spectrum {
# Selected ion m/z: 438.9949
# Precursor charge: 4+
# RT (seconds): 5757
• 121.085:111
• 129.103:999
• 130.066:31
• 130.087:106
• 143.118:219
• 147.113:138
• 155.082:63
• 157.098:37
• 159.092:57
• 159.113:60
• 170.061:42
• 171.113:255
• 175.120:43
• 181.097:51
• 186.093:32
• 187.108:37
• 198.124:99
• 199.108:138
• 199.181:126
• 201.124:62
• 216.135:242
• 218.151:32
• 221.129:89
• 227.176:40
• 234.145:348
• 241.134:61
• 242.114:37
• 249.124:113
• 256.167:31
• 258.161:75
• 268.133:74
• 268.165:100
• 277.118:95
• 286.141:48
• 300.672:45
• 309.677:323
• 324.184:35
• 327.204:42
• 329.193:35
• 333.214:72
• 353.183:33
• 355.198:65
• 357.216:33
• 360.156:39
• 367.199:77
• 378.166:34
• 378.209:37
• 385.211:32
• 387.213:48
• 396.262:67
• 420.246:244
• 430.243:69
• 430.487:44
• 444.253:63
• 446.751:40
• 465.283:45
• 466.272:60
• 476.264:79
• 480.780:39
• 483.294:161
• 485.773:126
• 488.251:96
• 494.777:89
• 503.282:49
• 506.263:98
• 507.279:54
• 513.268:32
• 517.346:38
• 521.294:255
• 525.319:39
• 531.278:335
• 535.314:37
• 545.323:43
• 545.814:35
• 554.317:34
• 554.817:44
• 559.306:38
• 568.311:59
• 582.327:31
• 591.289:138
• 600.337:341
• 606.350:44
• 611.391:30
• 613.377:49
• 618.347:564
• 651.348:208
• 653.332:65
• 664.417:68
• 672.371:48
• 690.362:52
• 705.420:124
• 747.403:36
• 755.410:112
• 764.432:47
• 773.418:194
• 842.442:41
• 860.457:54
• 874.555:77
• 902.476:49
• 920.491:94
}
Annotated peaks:
  129.103 y1-H2O
  130.087 y1-NH3
  147.113 y1
  157.098 b3 2+
  198.124 b2-H2O
  199.108 b2-NH3
  216.135 b2
  234.145 y2
  242.114 internal SPG
  268.165 internal PGL
  300.672 y6-H2O 2+
  309.677 y6 2+
  333.214 y3
  353.183 b4-NH3
  355.198 internal SPGL
  360.156 internal FET-H2O
  378.166 internal FET
  385.211 y14 4+
  396.262 internal PGLK
  420.246 y4
  444.253 b8 2+
  465.283 b5-H2O
  466.272 b5-NH3
  483.294 b5
  485.773 b9-H2O 2+
  494.777 b9 2+
  503.282 y5-H2O
  506.263 internal KFET
  507.279 b14 3+
  521.294 y5
  559.306 b10-H2O 2+
  568.311 b10 2+
  600.337 y6-H2O
  611.391 b6
  618.347 y6
  672.371 internal PGLKFE
  747.403 y7-H2O
Sequence: KSPGLKFETFPTSVSK
Probability correct: 0.99
Mods: none | Elemental formula: C81H129N19O24 | Calculated mass: 1751.9458 Da | Precursor error: +2.7 ppm | Explained intensity: 54% | Bond coverage: 12 of 15 | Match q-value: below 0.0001 | Precursor neutral mass: 1751.950 Da | Order not shown by the fragments: K1-S2, G4-L5, F7-E8
Probable second peptide in the scan: VEGGTPLFTLRK [z=3] - b3 286.141, y4 517.346, y5 664.417, y7 874.555

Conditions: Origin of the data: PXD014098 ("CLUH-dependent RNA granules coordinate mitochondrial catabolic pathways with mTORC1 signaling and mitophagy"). Sample organism: Mus musculus. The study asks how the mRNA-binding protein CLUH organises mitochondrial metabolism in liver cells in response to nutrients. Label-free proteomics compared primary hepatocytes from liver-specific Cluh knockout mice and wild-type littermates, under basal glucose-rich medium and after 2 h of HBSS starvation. Experimental condition: material: primary hepatocytes; genotype: liver-specific Cluh knockout. Proteins were subjected to digestion with trypsin. MS/MS on Q Exactive, fragmentation by HCD.